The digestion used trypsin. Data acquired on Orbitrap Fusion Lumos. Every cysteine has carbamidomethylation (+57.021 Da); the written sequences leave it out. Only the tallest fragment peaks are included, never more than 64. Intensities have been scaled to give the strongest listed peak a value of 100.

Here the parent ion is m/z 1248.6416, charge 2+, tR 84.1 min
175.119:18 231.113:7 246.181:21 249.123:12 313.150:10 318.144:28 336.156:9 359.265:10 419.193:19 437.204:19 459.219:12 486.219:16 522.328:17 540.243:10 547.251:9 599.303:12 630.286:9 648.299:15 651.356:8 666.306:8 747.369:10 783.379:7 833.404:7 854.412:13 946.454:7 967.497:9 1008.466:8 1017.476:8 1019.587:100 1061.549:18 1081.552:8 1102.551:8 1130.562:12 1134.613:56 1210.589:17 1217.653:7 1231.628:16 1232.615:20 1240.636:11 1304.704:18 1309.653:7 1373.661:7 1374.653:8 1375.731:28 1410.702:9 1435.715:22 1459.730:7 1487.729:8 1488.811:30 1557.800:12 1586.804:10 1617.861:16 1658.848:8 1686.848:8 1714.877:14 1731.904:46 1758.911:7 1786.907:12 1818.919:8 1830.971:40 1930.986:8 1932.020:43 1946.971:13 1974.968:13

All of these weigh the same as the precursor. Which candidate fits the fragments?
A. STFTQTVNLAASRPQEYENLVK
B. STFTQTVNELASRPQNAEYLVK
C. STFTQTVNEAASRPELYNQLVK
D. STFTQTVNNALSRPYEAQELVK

Option B. Series b and y, matched ions: 9 for A, 17 for B, 11 for C and 9 for D.

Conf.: firm, 99%
Ions assigned: 231.113 = int TF-H2O; 246.181 = y2+; 249.123 = int TF; 318.144 = b3-H2O+; 336.156 = b3+; 359.265 = y3+; 419.193 = b4-H2O+; 437.204 = b4+; 522.328 = y4+; 540.243 = int PQNAE; 547.251 = b5-H2O+; 648.299 = b6-H2O+; 666.306 = b6+; 747.369 = b7-H2O+; 1008.466 = b9+; 1217.653 = y10+; 1304.704 = y11+; 1375.731 = y12+; 1435.715 = b13+; 1488.811 = y13+; 1617.861 = y14+; 1714.877 = y15-NH3+; 1731.904 = y15+; 1830.971 = y16+; 1932.020 = y17+; 1974.968 = b18+